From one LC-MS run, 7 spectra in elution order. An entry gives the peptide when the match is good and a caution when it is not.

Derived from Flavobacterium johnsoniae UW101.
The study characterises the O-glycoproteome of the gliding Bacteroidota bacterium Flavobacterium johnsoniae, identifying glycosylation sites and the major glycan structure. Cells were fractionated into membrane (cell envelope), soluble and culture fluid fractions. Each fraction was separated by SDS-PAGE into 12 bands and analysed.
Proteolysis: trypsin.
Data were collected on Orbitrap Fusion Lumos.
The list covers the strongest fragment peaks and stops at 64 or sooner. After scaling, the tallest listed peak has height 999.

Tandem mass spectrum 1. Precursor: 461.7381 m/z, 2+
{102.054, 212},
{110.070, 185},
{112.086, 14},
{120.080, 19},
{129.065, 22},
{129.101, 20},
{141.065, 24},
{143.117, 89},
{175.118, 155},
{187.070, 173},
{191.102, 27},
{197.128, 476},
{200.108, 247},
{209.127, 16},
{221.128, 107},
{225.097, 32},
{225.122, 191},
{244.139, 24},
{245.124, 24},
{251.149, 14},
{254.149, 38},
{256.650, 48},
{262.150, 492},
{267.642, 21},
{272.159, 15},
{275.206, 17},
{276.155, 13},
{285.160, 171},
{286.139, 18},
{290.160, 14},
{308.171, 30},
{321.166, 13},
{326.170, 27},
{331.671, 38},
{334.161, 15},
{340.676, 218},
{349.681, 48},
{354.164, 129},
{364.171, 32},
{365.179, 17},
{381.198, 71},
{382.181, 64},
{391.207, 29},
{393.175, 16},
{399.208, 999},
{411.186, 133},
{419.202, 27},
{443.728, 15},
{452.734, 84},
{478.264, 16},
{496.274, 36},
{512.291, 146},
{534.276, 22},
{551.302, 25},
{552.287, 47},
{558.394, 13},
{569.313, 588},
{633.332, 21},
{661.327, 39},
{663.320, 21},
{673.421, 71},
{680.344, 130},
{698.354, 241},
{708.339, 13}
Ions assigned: no ion series assigned
First choice: no reliable match
Neutral mass: 921.462 Da

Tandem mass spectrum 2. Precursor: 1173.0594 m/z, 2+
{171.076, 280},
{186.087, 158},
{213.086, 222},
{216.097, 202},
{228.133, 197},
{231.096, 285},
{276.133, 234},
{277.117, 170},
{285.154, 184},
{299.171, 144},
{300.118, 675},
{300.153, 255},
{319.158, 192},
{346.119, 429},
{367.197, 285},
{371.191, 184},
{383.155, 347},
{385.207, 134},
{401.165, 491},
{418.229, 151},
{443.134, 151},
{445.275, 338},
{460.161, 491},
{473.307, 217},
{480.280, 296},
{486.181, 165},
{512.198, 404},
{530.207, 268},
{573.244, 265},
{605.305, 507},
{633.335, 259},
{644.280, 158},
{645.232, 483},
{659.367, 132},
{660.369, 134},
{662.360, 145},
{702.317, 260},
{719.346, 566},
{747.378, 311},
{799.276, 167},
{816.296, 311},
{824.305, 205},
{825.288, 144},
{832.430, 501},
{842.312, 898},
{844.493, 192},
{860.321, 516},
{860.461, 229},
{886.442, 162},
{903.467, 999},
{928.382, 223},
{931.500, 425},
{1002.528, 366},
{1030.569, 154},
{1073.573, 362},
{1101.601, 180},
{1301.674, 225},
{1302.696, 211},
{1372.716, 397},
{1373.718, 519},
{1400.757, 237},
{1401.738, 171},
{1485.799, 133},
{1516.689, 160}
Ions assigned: 445.275 y4; 605.305 y5 +C[Carbamidomethyl]; 719.346 y6 +N; 832.430 y7 +L; 903.467 y8 +A; 1002.528 y9 +V; 1073.573 y10 +A; 1301.674 y12 +DL; 1372.716 y13 +A; 1485.799 y14 +I; 171.076 b2 +[Delta:H(2)C(2)]-SG; 300.118 b3 +E; 401.165 b4 +T; 530.207 b5 +E; 645.232 b6 +D; 860.321 b8 +NT; 702.317 y6-17; 886.442 y8-17; 383.155 b4-18; 512.198 b5-18; 842.312 b8-18; 186.087 internal GQ; 213.086 internal ET-18; 216.097 internal NT; 228.133 internal LN; 231.096 internal ET; 299.171 internal ALN; 300.153 internal IAD; 346.119 internal C[Carbamidomethyl]GQ; 371.191 internal ADLA; 460.161 internal NC[Carbamidomethyl]GQ; 1373.718 y13 isotope
First choice: [Delta:H(2)C(2)]-SGETEDNTIADLAVALNC[Carbamidomethyl]GQIK
Confidence: 0.90
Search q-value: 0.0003; Source protein: Enolase (eno, A5FN12); Protein positions: 371-392; Neutral mass: 2344.104 Da

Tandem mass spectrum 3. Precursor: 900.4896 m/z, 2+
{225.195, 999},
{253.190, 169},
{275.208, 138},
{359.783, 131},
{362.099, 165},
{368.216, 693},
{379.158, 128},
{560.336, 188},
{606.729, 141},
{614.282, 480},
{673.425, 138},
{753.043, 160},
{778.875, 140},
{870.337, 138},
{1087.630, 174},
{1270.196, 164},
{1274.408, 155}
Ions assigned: 275.208 y2 +KK; 560.336 y5 +IGD; 673.425 y6 +I; 1087.630 y10; 253.190 b2 +[Delta:H(2)C(2)]-LL; 368.216 b3 +D; 614.282 b5 +MD; 225.195 a2; 362.099 internal DMD
First choice: [Delta:H(2)C(2)]-LLDMDVVDISIIGDKK
Confidence: 0.40
Neutral mass: 1798.965 Da

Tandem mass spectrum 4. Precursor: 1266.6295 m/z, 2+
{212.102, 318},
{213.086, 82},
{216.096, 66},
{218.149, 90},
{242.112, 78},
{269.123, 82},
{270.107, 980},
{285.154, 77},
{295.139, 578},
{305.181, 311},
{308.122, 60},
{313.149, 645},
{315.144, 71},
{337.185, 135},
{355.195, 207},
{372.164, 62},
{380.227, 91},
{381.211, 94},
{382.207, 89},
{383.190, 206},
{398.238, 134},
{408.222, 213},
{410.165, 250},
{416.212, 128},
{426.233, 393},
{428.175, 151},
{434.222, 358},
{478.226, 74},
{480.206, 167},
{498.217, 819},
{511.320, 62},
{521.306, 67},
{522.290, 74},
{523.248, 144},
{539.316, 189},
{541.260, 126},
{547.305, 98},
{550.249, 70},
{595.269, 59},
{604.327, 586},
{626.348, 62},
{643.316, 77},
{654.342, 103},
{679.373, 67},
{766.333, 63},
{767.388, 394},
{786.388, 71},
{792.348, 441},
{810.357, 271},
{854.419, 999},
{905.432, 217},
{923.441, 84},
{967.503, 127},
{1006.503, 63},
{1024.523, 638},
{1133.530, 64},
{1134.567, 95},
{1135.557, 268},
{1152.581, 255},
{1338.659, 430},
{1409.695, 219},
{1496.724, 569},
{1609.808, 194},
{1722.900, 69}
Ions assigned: 218.149 y2 +AK; 305.181 y3 +S; 434.222 y4 +E; 547.305 y5 +I; 604.327 y6 +G; 767.388 y7 +Y; 854.419 y8 +S; 967.503 y9 +I; 1024.523 y10 +G; 1152.581 y11 +Q; 1338.659 y12 +W; 1409.695 y13 +A; 1496.724 y14 +S; 1609.808 y15 +I; 1722.900 y16 +L; 270.107 b3 +[Delta:H(2)C(2)]-GGE; 383.190 b4 +I; 498.217 b5 +D; 595.269 b6 +P; 810.357 b8 +NT; 923.441 b9 +L; 416.212 y4-18; 1134.567 y11-18; 1135.557 y11-17; 480.206 b5-18; 792.348 b8-18; 905.432 b9-18; 242.112 a3; 355.195 a4; 212.102 internal PN; 213.086 internal DP; 216.096 internal NT; 295.139 internal PNT-18; 308.122 internal SYG; 313.149 internal PNT; 315.144 internal WQ; 372.164 internal WQG; 426.233 internal PNTL; 428.175 internal DPNT; 539.316 internal PNTLI; 626.348 internal PNTLIS
First choice: [Delta:H(2)C(2)]-GGEIDPNTLISAWQGISYGIESAK
Confidence: 0.90
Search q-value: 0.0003; Source protein: beta-N-acetylhexosaminidase (Fjoh_4808, A5FAG5); Protein positions: 379-402; Neutral mass: 2531.244 Da

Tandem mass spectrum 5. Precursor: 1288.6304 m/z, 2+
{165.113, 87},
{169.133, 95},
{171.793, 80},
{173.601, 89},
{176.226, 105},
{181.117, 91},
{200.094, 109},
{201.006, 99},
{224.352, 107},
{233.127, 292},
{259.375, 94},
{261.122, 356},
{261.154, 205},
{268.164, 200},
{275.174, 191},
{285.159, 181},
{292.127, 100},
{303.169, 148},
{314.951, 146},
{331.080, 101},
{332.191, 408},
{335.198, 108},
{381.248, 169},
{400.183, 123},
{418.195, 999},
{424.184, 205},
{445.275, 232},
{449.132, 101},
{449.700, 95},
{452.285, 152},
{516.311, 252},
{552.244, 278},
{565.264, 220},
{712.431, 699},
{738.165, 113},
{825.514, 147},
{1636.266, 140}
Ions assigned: 261.154 y2 +NK; 332.191 y3 +A; 445.275 y4 +L; 516.311 y5 +A; 712.431 y7 +PV; 825.514 y8 +L; 303.169 b2 +[Acetyl]-LF; 418.195 b3 +D; 565.264 b4 +F; 285.159 b2-18; 400.183 b3-18; 275.174 a2; 233.127 internal PY-28; 261.122 internal PY; 268.164 internal PVA; 292.127 internal YQ; 381.248 internal LPVA; 424.184 internal PYY; 452.285 internal PVALA; 552.244 internal PYYQ
First choice: [Acetyl]-LFDFPYYQQETYNLPVALANK
Confidence: 0.35
Neutral mass: 2575.246 Da

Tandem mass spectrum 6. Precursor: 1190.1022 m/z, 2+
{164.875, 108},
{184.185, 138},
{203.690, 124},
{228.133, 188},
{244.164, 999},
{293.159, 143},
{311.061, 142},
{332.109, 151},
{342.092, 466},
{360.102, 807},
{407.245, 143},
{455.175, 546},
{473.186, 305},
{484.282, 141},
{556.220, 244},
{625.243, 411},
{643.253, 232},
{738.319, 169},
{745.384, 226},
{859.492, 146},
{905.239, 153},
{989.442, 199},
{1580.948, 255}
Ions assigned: 244.164 y2 +PK; 859.492 y8; 360.102 b3 +[Acetyl]-DDS; 473.186 b4 +L; 989.442 b9; 342.092 b3-18; 455.175 b4-18; 556.220 b5-18; 643.253 b6-18; 332.109 a3; 228.133 internal LN
First choice: [Acetyl]-DDSLTSLNTAFAIEGAFINIPK
Confidence: 0.40
Neutral mass: 2378.190 Da

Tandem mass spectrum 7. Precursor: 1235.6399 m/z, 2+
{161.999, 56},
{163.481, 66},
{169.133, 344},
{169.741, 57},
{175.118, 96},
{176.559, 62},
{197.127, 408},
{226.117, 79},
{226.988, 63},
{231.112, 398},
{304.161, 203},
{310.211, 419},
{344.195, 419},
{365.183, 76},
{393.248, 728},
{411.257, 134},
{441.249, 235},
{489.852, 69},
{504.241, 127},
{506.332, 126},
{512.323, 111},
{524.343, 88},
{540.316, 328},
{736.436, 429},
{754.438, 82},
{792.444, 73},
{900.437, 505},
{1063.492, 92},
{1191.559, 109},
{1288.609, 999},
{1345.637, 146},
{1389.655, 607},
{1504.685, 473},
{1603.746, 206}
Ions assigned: 175.118 y1 +R; 304.161 y2 +E; 504.241 y4 +AE; 900.437 y8; 1063.492 y9 +Y; 1191.559 y11 +GA; 1288.609 y12 +P; 1389.655 y13 +T; 1504.685 y14 +D; 1603.746 y15 +V; 231.112 b2 +[Delta:H(2)C(2)]-FG; 344.195 b3 +I; 441.249 b4 +P; 540.316 b5 +V; 754.438 b7 +LT; 736.436 b7-18; 512.323 a5; 169.133 internal PV-28; 197.127 internal PV; 226.117 internal PGA; 310.211 internal IPV; 411.257 internal PVLT; 524.343 internal PVLTL
First choice: [Delta:H(2)C(2)]-FGIPVLTLVDTPGAYPGLEAEER
Confidence: 0.90
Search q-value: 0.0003; Source protein: Acetyl-coenzyme A carboxylase carboxyl transferase subunit alpha (accA, A5FNY7); Protein positions: 149-171; Neutral mass: 2469.265 Da